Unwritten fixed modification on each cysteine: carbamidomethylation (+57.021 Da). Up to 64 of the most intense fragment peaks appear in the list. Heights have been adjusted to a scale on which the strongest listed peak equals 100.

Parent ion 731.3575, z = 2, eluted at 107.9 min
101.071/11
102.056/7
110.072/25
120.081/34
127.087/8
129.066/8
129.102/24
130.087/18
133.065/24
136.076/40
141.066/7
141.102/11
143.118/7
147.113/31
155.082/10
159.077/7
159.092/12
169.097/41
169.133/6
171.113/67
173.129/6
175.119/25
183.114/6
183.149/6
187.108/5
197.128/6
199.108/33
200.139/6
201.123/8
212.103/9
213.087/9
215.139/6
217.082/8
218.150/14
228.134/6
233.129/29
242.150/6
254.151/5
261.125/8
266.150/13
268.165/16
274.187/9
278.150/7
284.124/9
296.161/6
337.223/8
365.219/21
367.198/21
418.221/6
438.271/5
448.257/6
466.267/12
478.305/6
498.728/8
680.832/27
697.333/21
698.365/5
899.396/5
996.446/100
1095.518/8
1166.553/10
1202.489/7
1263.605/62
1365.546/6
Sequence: none found

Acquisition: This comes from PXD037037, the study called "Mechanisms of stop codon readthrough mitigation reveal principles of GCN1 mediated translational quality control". The study's record names Caenorhabditis elegans and Homo sapiens. Cleavage enzyme: trypsin. Instrument and fragmentation method: Q Exactive HF, HCD.